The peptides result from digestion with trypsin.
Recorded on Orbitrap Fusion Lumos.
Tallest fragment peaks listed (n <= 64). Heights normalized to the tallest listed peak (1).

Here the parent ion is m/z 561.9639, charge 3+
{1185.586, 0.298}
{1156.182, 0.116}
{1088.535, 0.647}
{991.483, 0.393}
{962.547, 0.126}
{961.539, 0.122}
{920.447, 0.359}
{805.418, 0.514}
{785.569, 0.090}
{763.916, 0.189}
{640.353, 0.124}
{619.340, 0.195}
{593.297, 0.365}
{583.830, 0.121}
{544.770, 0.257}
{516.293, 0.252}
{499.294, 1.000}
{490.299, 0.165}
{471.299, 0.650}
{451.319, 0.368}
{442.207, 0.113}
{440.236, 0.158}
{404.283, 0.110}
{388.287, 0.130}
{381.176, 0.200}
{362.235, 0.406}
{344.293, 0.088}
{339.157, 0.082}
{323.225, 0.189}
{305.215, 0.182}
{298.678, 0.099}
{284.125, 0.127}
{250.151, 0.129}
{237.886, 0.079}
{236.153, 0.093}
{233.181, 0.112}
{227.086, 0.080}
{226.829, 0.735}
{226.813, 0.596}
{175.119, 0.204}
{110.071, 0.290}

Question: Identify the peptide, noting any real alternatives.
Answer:
  (tmtpro)-GHPPADWETLTR	confident, 99%

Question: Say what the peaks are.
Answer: 110.071 is H immonium | 175.119 is y1 | 250.151 is b2^2 | 284.125 is internal PAD | 298.678 is b3^2 | 305.215 is intact tag | 362.235 is b1 | 381.176 is internal PPAD | 440.236 is b6^2 | 471.299 is a2 | 490.299 is y4 | 499.294 is b2 | 544.770 is y9^2 | 593.297 is y10^2 | 619.340 is y5 | 805.418 is y6 | 920.447 is y7 | 991.483 is y8 | 1088.535 is y9 | 1185.586 is y10